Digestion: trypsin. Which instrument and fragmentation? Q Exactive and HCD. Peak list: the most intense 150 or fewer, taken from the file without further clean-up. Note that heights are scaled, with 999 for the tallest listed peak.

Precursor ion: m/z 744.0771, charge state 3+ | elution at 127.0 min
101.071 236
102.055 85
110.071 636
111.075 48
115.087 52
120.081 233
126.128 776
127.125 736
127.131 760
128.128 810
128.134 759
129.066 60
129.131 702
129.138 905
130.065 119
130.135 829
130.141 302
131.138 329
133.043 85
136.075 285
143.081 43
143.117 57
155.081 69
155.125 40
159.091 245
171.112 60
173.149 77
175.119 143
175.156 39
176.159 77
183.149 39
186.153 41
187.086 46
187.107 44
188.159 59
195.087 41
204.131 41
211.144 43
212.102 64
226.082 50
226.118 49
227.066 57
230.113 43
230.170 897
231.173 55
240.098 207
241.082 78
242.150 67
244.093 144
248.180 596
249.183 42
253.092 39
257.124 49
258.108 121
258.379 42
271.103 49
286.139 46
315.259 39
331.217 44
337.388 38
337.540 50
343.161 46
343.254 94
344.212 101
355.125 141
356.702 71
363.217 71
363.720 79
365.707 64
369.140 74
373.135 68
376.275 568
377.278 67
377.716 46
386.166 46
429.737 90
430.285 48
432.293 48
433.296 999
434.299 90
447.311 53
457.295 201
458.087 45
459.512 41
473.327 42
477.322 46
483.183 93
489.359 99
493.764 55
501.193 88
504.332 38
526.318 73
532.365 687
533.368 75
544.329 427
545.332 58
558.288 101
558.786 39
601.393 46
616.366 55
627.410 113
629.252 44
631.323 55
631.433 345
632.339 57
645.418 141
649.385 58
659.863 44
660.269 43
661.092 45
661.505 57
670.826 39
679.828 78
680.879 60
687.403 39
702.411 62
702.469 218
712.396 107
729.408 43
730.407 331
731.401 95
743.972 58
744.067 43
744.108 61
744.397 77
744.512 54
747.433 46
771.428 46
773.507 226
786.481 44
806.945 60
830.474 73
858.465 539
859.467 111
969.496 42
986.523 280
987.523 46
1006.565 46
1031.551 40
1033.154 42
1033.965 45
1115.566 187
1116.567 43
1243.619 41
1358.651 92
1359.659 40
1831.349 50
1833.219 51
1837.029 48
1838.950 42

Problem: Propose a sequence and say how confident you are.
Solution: [TMT6plex]-NLSWQQEQDVAAVVGK[TMT6plex]
Certainty: 99%

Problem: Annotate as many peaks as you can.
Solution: 101.071 (imm. Q) | 102.055 (imm. E) | 115.087 (int AA-CO) | 126.128 (tag reporter) | 127.125 (tag reporter) | 127.131 (tag reporter) | 128.128 (tag reporter) | 128.134 (tag reporter) | 129.131 (tag reporter) | 129.138 (tag reporter) | 130.135 (tag reporter) | 130.141 (tag reporter) | 131.138 (tag reporter) | 143.081 (int AA) | 143.117 (int VA-CO) | 159.091 (imm. W) | 171.112 (int VA) | 230.113 (int QE-CO) | 230.170 (whole tag) | 231.173 (whole tag 13C) | 240.098 (int QE-H2O) | 242.150 (int VAA) | 244.093 (int QD) | 257.124 (int QQ) | 258.108 (int QE) | 286.139 (int DVA) | 343.161 (int QDV) | 344.212 (b1) | 355.125 (int EQD-H2O) | 373.135 (int EQD) | 376.275 (y1) | 377.278 (y1 13C) | 386.166 (int QQE) | 433.296 (y2) | 434.299 (y2 13C) | 457.295 (b2) | 501.193 (int QEQD) | 526.318 (b3-H2O) | 532.365 (y3) | 533.368 (y3 13C) | 544.329 (b3) | 545.332 (b3 13C) | 631.433 (y4) | 702.411 (a4) | 702.469 (y5) | 712.396 (b4-H2O) | 730.407 (b4) | 773.507 (y6) | 830.474 (a5) | 858.465 (b5) | 859.467 (b5 13C) | 969.496 (b6-NH3) | 986.523 (b6) | 987.523 (b6 13C) | 1115.566 (b7) | 1116.567 (b7 13C) | 1243.619 (b8) | 1358.651 (b9) | 1359.659 (b9 13C)

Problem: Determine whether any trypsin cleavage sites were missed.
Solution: No.